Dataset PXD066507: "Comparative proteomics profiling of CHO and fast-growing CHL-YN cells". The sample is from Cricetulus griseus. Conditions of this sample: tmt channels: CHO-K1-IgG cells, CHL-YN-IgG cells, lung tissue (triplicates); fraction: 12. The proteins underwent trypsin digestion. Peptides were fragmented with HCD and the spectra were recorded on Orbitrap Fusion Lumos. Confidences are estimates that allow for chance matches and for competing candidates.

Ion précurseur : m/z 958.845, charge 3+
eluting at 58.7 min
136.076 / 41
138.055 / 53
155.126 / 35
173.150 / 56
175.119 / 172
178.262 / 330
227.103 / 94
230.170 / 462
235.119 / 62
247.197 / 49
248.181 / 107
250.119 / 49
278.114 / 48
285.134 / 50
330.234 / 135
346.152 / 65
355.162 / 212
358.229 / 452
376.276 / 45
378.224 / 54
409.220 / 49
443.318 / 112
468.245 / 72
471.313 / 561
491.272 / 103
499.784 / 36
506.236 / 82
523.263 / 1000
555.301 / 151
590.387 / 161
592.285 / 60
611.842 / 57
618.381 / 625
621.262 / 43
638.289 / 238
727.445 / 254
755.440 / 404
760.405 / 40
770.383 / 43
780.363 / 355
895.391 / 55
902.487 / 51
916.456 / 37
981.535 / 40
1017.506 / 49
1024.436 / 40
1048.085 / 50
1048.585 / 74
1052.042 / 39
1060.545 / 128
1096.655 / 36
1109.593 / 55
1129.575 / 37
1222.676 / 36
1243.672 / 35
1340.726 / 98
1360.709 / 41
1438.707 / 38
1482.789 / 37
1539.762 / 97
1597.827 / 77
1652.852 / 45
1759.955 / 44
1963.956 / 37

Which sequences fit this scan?
[+229.1629]-QLFHPEQLITGK[+229.1629]EDAAN[+0.9840]NYAR (firm, 99%)

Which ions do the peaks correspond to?
136.076 = Imm-Y, 175.119 = y1, 227.103 = PE internal, 230.170 = tag ion, 235.119 = HP internal, 250.119 = NY-CO internal, 278.114 = NY internal, 285.134 = FH internal, 330.234 = a1, 355.162 = PEQ internal, 358.229 = b1, 378.224 = b4++, 409.220 = y3, 443.318 = a2, 468.245 = PEQL internal, 471.313 = b2, 491.272 = b6++, 506.236 = y4-NH3, 523.263 = y4, 555.301 = b7++, 590.387 = a3, 611.842 = b8++, 618.381 = b3, 621.262 = y5-NH3, 638.289 = y5, 727.445 = a4, 755.440 = b4, 770.383 = y12++, 780.363 = y7, 895.391 = y8, 981.535 = b6, 1024.436 = y9, 1048.085 = b14++, 1048.585 = b14++ isotope, 1060.545 = y17++, 1109.593 = b7, 1222.676 = b8, 1438.707 = y11, 1539.762 = y12, 1652.852 = y13